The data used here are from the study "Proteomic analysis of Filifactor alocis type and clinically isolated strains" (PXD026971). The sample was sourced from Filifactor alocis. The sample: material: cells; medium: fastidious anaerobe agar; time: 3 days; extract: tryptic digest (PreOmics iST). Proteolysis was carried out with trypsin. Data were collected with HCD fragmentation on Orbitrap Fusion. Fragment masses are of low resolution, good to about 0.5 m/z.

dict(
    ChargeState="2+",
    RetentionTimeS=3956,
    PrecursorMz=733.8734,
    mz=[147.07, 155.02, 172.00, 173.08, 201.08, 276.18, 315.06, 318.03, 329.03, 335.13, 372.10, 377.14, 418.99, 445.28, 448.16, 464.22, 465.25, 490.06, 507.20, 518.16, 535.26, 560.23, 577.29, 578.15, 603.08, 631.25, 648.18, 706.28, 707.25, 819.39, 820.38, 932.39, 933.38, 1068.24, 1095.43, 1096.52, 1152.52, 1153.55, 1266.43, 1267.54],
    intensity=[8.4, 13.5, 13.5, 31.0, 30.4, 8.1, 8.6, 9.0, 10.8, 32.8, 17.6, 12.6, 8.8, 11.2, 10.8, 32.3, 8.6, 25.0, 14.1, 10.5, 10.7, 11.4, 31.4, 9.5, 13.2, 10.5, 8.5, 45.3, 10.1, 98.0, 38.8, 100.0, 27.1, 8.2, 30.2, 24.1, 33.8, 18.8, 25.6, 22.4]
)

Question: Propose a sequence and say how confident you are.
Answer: AENGYIIELSTEK
Conf.: high, 99%
Also possible: -

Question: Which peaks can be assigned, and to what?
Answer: y1 = 147.07 | y2 = 276.18 | y3 = 377.14 | y4 = 464.22 | y5 = 577.29 | y6 = 706.28 | y7 = 819.39 | y8 = 932.39 | y9 = 1095.43 | y10 = 1152.52 | b2 = 201.08 | b3 = 315.06 | b4 = 372.10 | b5 = 535.26 | b6 = 648.18 | y5-NH3 = 560.23 | b5-NH3 = 518.16 | b6-NH3 = 631.25 | a2 = 173.08 | a5 = 507.20 | y4 isotope = 465.25 | y5 isotope = 578.15 | y6 isotope = 707.25 | y7 isotope = 820.38 | y8 isotope = 933.38 | y9 isotope = 1096.52 | y10 isotope = 1153.55